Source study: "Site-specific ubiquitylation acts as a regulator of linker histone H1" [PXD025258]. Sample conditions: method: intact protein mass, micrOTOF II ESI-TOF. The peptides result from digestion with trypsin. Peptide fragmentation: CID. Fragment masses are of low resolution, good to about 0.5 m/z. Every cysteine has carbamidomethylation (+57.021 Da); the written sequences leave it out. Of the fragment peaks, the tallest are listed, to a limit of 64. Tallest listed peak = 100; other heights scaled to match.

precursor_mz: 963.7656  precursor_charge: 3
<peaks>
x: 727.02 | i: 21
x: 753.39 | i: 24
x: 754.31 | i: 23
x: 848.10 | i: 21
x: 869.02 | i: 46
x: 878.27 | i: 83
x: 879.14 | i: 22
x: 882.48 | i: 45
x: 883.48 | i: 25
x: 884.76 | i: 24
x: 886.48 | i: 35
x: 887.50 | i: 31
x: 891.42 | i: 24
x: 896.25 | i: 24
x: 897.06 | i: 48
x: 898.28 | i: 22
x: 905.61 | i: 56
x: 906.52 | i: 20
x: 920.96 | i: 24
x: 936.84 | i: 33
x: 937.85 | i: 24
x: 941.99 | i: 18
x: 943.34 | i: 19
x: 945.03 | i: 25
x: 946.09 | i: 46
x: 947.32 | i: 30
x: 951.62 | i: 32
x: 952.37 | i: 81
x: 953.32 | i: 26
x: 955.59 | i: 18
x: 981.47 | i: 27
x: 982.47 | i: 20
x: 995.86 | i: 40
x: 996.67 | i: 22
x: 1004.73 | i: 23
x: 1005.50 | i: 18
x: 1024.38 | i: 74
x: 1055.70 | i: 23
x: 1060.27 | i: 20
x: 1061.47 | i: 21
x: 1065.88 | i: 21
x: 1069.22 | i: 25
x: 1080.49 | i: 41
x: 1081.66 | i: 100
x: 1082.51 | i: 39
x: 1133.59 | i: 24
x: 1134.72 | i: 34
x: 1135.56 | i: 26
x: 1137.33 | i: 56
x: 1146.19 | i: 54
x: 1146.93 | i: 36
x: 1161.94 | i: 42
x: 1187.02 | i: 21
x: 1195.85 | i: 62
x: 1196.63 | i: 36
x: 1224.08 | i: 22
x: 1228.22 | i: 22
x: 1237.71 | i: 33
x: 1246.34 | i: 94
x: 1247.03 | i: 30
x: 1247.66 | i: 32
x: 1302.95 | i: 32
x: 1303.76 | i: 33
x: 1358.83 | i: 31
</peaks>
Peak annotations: b14^2+ at 727.02, y6 at 753.39, b16^2+ at 848.10, y7 at 882.48, y7 M+1 at 883.48, b17^2+ at 905.61, y16^2+ at 945.03, y8 at 981.47, y8 M+1 at 982.47, y17^2+ or b19-H2O^2+ at 995.86, b19^2+ at 1004.73, y18^2+ at 1024.38, b20-H2O^2+ at 1060.27, b20^2+ at 1069.22, y9 at 1080.49, y19^2+ at 1081.66, y20^2+ at 1146.19, y21^2+ or y10 at 1195.85, y22^2+ at 1246.34, y23^2+ at 1302.95
Sequences that fit:
* EGVITVEDGTGLQDELDVVEGMQFDR plus a calcium ion in place of two protons (+37.947 Da), site not determined: uncertain, 40%
* something unlisted: uncertain, 60%
Neutral mass: 2888.275 Da